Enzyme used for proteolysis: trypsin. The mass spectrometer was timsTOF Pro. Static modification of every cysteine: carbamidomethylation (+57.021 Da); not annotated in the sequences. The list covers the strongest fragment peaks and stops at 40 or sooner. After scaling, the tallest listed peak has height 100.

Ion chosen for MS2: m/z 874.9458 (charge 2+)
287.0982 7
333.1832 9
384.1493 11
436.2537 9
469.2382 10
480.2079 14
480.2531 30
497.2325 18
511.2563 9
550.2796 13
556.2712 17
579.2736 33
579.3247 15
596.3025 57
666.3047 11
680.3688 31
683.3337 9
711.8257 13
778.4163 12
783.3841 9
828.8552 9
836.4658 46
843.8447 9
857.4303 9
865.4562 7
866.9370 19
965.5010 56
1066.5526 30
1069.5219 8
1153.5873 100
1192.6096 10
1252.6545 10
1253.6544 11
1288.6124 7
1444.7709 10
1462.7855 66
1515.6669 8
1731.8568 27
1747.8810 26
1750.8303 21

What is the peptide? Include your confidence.
GDNPLVSTEGVTVFGTR
Estimated probability: 99%
Other contenders: none

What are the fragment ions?
287.10 = b3, 333.18 = y3, 384.15 = b4, 469.24 = a5, 480.21 = b5-NH3, 480.25 = y4, 497.23 = b5, 579.27 = b6-NH3, 579.32 = y5, 596.30 = b6, 666.30 = b7-NH3, 680.37 = y6, 683.33 = b7, 836.47 = y8, 965.50 = y9, 1066.55 = y10, 1069.52 = b11, 1153.59 = y11, 1252.65 = y12, 1253.65 = y12 iso1, 1444.77 = y14-H2O, 1462.79 = y14

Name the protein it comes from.
Collagen alpha-1(XI) chain isoform X1 (LOC106601277, A0ABM3EJ38, Salmo salar), residues 186 to 202; the same sequence is also encoded elsewhere (other genes: 2).

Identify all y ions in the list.
y3, y4, y5, y6, y8, y9, y10, y11, y12 and y14.

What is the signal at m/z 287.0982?
Ion b3 is the peak at m/z 287.0982: the first 3 residues (GDN), charge 1+.